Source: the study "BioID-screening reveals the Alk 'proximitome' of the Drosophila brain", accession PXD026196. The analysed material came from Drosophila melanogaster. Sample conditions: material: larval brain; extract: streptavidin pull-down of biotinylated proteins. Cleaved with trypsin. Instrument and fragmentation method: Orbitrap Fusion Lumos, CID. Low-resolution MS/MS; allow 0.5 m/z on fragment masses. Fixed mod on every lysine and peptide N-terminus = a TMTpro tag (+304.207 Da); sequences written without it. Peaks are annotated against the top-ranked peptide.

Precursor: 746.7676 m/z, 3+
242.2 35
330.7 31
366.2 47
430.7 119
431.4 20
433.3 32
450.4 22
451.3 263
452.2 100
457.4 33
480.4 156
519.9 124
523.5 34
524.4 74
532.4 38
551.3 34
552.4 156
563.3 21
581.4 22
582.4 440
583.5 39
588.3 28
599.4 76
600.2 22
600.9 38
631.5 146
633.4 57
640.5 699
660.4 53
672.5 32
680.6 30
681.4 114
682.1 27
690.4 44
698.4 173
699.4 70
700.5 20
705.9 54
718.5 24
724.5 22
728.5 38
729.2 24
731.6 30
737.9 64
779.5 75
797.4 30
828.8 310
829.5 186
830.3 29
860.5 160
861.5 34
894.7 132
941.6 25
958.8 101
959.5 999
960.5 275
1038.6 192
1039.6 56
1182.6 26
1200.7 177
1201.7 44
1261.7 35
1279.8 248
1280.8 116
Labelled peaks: y(1) 451.3; y(2) 582.4; y(3) 681.4; y(6) 1038.6; y(7)(2+) 563.3; y(9) 1279.8; y(9)(2+) 640.5; b(2) 532.4; b(3) 660.4; b(5) 860.5; b(5)(2+) 430.7; b(6) 959.5; b(6)(2+) 480.4; b(9) 1200.7; b(9)(2+) 600.9; b(11)(2+) 705.9; b(12)(2+) 779.5; b(13)(2+) 828.8; y(9)-H2O 1261.7; y(9)-H2O(2+) 631.5; y(6)(2+) or b(7)-H2O(2+) 519.9; b(14)(2+) or y(14)-H2O(2+) 894.7; y(1) iso1 452.2; y(2) iso1 583.5; b(5) iso1 861.5; b(6) iso1 960.5; b(9) iso1 1201.7; y(9) iso1 1280.8
Peptide candidates:
* QVQAEVPGSPIFVMK, 0.99
PTMs: only the fixed ones; Formula: C90[13C]14H170N20[15N]4O27S; Precursor mass error: +3.2 ppm; Backbone bonds with an ion: 10 of 14; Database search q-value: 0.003; Neutral mass: 2237.281 Da; Residues whose order the peaks leave open: Q1-V2, A4-E5, P7-G8, P10-I11